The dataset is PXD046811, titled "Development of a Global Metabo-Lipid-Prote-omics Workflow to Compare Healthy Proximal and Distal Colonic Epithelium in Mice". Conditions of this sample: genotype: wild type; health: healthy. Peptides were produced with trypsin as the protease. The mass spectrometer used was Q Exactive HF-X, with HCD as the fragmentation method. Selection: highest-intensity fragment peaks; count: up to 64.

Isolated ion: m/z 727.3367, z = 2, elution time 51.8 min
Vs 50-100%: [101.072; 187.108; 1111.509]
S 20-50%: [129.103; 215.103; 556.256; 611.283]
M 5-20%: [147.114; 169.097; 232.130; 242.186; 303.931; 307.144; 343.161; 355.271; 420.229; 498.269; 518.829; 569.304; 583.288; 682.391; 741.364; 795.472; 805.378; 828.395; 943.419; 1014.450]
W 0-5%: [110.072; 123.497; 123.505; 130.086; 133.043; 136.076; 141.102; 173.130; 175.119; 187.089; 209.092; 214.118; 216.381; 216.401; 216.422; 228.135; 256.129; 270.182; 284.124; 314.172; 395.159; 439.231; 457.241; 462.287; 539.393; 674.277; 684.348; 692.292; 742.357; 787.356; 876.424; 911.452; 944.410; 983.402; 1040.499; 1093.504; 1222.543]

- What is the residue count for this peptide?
  The peptide is 13 residues long.

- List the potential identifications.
  1. DVQPADSGTYLC[Carbamidomethyl]K, probability 99%

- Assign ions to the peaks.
  y10 1111.509
a2 187.108
imm(Q) 101.072
b2 215.103
y1-H2O 129.103
y11-H2O^2 611.283
y10^2 556.256
b3 343.161
y7 828.395
y2 307.144
y8 943.419
y9 1014.450
y1 147.114
y4 583.288
y6 741.364
y3 420.229
int. PA 169.097
y5 684.348
imm(Y) 136.076
y11-NH3 1222.543
int. VQ 228.135
imm(C(cam)) 133.043
int. PAD 284.124
int. PA-CO 141.102
y1-NH3 130.086
y10-H2O 1093.504

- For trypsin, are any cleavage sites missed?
  None.

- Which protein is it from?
  CAR-like soluble protein (Gm1123, Q1RME4), residues 110 to 122.